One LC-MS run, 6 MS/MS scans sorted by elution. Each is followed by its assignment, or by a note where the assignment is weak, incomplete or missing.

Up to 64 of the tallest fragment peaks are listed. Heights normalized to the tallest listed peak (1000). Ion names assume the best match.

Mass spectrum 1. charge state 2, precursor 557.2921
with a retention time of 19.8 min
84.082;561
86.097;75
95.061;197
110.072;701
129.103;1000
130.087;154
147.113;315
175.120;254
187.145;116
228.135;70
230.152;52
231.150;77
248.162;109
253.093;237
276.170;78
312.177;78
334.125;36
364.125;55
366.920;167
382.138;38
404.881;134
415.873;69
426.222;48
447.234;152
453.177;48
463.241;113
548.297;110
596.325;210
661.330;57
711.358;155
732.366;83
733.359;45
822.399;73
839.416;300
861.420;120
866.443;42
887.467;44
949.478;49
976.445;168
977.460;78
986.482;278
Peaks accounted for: -
Proposed peptide: unassigned
Observed mass: 1112.570 Da

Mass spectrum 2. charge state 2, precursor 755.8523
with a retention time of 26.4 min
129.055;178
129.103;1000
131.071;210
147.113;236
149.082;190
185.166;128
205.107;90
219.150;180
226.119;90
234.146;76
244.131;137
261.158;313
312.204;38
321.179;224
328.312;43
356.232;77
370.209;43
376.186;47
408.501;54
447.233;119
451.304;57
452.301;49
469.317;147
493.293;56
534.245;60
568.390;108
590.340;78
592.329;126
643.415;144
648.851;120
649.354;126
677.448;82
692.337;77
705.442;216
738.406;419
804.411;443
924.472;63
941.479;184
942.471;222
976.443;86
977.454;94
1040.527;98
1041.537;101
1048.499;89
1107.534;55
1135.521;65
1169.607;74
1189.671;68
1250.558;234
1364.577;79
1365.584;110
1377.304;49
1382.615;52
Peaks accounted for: 147.113: y_1, 261.158: y_2, 376.186: y_3, 534.245: y_5, 977.454: b_8, 1048.499: b_9, 1135.521: b_10, 1250.558: b_11, 1364.577: b_12, 129.103: y_1-H2O, 244.131: y_2-NH3, 219.150: a_2, 1107.534: a_10, 1365.584: b_12 M+1
Proposed peptide: VFQGEREMASDNK
Posterior probability: 75%
Observed mass: 1509.690 Da

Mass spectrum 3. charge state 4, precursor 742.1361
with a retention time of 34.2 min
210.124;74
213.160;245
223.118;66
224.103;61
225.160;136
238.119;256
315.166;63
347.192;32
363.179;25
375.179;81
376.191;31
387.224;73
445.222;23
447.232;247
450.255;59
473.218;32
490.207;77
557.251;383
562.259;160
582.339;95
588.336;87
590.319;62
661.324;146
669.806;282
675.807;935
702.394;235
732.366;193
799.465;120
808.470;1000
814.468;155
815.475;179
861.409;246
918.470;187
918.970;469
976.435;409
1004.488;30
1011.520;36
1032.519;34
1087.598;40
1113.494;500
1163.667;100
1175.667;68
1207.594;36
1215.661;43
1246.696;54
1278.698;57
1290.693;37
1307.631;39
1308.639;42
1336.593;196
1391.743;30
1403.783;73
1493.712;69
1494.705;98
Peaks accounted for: -
Proposed peptide: unassigned
Observed mass: 2964.515 Da

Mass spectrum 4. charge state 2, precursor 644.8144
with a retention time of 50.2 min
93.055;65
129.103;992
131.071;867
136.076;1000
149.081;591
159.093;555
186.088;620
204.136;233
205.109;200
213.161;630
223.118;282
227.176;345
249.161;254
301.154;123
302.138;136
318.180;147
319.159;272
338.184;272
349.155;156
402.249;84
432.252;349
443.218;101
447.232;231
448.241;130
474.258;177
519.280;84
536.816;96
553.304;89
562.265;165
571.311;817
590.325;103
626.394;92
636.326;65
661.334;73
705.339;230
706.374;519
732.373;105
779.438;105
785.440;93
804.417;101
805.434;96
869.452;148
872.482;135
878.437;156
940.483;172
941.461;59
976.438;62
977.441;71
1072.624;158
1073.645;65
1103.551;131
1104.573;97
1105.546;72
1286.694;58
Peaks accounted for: 706.374: y_6, 869.452: y_7, 940.483: y_8, 1103.551: y_9, 186.088: b_2, 349.155: b_3, 129.103: y_1-H2O, 136.076: Imm-Y
Proposed peptide: GQYAYPSEFVK
Posterior probability: 80%
Observed mass: 1287.614 Da

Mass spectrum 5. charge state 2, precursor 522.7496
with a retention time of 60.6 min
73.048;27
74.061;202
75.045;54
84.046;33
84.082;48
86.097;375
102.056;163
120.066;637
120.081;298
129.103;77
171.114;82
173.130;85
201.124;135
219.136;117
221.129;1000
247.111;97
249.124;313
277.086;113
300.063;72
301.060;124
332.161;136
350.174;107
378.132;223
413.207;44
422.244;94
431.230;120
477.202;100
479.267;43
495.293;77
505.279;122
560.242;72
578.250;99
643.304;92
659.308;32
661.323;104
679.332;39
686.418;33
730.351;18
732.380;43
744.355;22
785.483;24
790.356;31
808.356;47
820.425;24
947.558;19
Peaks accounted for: -
Proposed peptide: unknown
Observed mass: 1043.485 Da

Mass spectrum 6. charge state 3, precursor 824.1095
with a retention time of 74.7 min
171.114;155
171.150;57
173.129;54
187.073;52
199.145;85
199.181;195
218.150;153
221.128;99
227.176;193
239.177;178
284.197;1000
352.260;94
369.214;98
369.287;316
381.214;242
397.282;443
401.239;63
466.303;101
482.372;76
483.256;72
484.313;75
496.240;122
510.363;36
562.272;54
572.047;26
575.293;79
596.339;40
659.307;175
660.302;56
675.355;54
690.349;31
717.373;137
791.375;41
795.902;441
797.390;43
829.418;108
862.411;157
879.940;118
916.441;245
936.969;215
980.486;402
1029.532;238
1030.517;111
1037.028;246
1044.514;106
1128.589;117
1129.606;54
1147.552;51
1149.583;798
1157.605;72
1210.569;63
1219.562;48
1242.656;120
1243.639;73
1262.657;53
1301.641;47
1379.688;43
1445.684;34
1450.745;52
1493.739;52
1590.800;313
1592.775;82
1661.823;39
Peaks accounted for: -
Proposed peptide: none found
Observed mass: 2469.307 Da

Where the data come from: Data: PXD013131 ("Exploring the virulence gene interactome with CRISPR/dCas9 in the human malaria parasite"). The sample was prepared from Plasmodium falciparum 3D7. The study identifies proteins associated with var virulence gene regulatory elements in Plasmodium falciparum by targeting a tagged, catalytically inactive Cas9 to var promoters or introns, cross-linking, and immunoprecipitating chromatin for label-free proteomics. A non-targeted dCas9 strain served as background control, with replicate immunoprecipitations per strain. Sample details: strain: 3D7. Enzyme used for proteolysis: trypsin. MS2 spectra: HCD, acquired on Q Exactive HF-X.